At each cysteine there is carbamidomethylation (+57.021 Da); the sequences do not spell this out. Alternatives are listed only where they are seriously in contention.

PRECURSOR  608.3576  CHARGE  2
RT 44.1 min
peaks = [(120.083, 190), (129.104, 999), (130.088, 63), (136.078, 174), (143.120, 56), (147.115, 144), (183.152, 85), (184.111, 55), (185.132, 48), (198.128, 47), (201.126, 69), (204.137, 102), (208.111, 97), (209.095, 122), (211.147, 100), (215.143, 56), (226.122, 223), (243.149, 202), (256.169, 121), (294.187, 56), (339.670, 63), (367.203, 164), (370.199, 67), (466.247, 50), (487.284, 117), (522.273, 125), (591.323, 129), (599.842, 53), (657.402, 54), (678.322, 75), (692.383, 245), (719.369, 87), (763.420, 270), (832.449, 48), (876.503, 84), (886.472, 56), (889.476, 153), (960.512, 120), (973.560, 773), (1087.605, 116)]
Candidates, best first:
- KNPLAGLGGNFK | 99%
Elemental formula: C55H90N16O15
Monoisotopic mass: 1214.6772 Da
Intensity explained: 66%
Bonds covered: 8 of 11
Peak labels:
129.104	y1-H2O+
973.560	y10+
763.420	y8+
692.383	y7+
226.122	b2-NH3+
243.149	b2+
120.083	Imm-F
147.115	y1+
522.273	y5+
487.284	y10++
1087.605	y11+
211.147	internal PL
183.152	internal PL-CO
876.503	y9+
130.088	y1-NH3+
294.187	y2+
599.842	precursor-NH3++
185.132	internal LA

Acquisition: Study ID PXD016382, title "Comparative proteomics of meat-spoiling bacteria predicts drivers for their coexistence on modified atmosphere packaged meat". Sample details: material: bacterial cells; medium: meat simulation medium; time: exponential growth phase. Proteins were digested with trypsin. Fragmentation: HCD; instrument: Q Exactive HF-X.